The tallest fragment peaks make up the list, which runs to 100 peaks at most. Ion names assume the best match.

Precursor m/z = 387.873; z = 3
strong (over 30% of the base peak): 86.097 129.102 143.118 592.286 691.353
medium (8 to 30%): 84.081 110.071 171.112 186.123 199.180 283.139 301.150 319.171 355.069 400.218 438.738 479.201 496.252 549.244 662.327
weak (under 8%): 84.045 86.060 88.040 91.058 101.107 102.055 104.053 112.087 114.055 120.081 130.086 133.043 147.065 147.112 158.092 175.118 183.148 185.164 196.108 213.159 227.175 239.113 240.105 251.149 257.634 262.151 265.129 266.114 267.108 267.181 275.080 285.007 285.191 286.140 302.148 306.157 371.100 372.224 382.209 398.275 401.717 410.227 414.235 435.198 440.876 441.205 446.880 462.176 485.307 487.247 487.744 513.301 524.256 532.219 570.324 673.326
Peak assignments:
84.08 imm K-NH3
86.10 imm L/I
88.04 imm D
101.11 imm K
112.09 imm R-NH3
133.04 imm C(cam)
143.12 a2
158.09 y1-NH3
171.11 b2
175.12 y1
185.16 int(VI-CO)
186.12 int(GK)
213.16 int(VI)
240.11 y4++
262.15 y2
285.19 int(GKV)
286.14 b3
301.15 int(DGK)
302.15 y3-NH3
319.17 y3
398.28 int(GKVI)
400.22 int(DGKV)
401.72 y7-NH3++
410.23 y7++
414.24 int(LDGK)
438.74 y8++
462.18 y4-NH3
479.20 y4
487.25 y9-H2O++
487.74 y9-NH3++
496.25 y9++
570.32 b6
592.29 y5
691.35 y6
Top hit: GLDGKVIC(+57.02)GSR
Certainty: 99%
Molecular formula: C47H84N16O16S
Monoisotopic mass: 1160.5972 Da
Share of listed intensity explained: 69%
Bonds covered: 9 of 10
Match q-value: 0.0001
Neutral mass: 1160.597 Da
Residues the ladder does not order: G1-L2

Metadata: Organisms in this study: Homo sapiens and Mus musculus. The digesting enzyme was trypsin. Mass spectrometer used: Q Exactive.